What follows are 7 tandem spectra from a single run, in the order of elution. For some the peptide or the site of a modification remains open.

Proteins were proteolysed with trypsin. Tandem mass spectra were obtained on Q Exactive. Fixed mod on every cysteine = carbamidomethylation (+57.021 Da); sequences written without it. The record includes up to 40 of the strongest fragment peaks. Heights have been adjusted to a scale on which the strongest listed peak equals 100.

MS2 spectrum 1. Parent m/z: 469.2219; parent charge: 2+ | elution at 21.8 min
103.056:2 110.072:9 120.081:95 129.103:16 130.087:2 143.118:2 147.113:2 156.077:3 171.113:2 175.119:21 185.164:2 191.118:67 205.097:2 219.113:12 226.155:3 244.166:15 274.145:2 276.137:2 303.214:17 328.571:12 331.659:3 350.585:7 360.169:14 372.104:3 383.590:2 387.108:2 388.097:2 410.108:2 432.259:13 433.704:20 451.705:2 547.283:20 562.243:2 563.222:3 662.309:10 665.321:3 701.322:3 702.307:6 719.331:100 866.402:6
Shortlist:
1. FAGDDSGLR (more likely than not, 75%)
2. none of these (less likely, 25%)
Fragment matches: 719.331 = y7, 120.081 = imm(F), 191.118 = a2, 175.119 = y1, 547.283 = y5, 360.169 = y7(2+), 432.259 = y4, 219.113 = b2, 662.309 = y6, 702.307 = y7-NH3, 701.322 = y7-H2O, 331.659 = y6(2+), 171.113 = GL internal, 143.118 = GL-CO internal, 276.137 = b3, 274.145 = y5(2+)

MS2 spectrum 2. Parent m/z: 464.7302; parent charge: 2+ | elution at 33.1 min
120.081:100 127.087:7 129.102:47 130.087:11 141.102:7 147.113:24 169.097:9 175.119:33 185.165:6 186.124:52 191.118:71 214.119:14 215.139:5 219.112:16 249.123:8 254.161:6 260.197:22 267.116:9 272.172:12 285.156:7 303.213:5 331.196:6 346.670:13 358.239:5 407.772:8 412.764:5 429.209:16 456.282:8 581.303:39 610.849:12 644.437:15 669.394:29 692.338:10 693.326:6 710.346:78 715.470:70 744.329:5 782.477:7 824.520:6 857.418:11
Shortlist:
1. AFEDYKR (highly likely, 85%)
2. none of these (less likely, 15%)
Explained intensity: 48%
Fragment matches: 120.081 = imm(F), 710.346 = y5, 191.118 = a2, 581.303 = y4, 175.119 = y1, 219.112 = b2, 429.209 = y6(2+), 346.670 = y5-H2O(2+), 857.418 = y6, 692.338 = y5-H2O, 693.326 = y5-NH3, 303.213 = y2

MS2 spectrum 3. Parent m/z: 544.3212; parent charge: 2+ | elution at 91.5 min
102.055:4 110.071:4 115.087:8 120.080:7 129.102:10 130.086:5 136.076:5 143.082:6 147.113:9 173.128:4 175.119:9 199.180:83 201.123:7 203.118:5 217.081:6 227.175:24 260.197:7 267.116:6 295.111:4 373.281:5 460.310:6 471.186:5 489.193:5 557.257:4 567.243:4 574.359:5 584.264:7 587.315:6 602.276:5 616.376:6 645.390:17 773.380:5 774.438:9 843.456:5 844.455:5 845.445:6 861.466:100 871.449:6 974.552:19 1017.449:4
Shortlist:
1. ILSEANSLLK (almost certain, 99%)
Explained intensity: 73%
Fragment matches: 861.466 = y8, 199.180 = a2, 227.175 = b2, 974.552 = y9, 645.390 = y6, 129.102 = y1-H2O, 774.438 = y7, 147.113 = y1, 201.123 = LS internal, 260.197 = y2, 460.310 = y4, 217.081 = SE internal, 373.281 = y3, 130.086 = y1-NH3, 844.455 = y8-H2O 13C, 574.359 = y5, 843.456 = y8-H2O, 102.055 = imm(E), 173.128 = LS-CO internal

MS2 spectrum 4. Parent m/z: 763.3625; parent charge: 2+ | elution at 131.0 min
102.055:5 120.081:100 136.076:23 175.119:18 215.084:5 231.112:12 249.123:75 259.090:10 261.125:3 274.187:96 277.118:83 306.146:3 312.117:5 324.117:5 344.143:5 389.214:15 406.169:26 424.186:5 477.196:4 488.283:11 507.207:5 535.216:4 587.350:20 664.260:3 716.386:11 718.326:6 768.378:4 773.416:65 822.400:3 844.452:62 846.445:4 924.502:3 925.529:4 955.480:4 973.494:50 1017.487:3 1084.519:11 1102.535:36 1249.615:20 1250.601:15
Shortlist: unassigned

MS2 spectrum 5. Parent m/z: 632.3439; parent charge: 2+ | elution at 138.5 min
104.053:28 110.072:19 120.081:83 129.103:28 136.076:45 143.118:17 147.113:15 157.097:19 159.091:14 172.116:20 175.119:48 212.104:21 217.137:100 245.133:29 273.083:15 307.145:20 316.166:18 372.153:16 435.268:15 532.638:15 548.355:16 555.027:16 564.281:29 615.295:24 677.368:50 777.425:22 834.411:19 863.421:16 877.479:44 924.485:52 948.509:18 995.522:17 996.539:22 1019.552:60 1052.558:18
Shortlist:
1. MLAATVLGSLCK (almost certain, 98%)
Explained intensity: 44%
Fragment matches: 217.137 = a2, 1019.552 = y10, 677.368 = y6, 877.479 = y8, 564.281 = y5, 245.133 = b2, 129.103 = y1-H2O, 104.053 = imm(M), 307.145 = y2, 316.166 = b3, 948.509 = y9, 147.113 = y1

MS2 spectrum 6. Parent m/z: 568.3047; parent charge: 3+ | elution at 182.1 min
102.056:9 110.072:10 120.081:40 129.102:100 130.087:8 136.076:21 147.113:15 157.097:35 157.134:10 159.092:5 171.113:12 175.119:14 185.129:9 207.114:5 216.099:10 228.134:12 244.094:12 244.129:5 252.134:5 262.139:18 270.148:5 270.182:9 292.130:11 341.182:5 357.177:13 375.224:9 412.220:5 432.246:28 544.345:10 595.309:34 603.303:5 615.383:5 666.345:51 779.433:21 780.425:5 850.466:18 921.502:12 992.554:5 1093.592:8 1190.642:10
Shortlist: no confident match

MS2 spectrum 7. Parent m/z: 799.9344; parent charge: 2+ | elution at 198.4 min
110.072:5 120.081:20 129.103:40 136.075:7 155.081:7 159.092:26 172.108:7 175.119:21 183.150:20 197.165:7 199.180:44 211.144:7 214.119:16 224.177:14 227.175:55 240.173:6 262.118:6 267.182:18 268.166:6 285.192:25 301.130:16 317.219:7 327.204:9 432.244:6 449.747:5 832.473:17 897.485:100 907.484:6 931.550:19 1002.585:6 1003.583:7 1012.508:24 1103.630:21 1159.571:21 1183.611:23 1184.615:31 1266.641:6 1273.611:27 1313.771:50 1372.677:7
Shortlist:
1. ILVNFDPTTYFLR (highly likely, 95%)
Explained intensity: 47%
Fragment matches: 897.485 = y7, 227.175 = b2, 199.180 = a2, 1273.611 = y10, 1012.508 = y8, 1159.571 = y9, 175.119 = y1, 120.081 = imm(F), 214.119 = VN internal, 327.204 = LVN internal, 1372.677 = y11, 136.075 = imm(Y), 262.118 = NF internal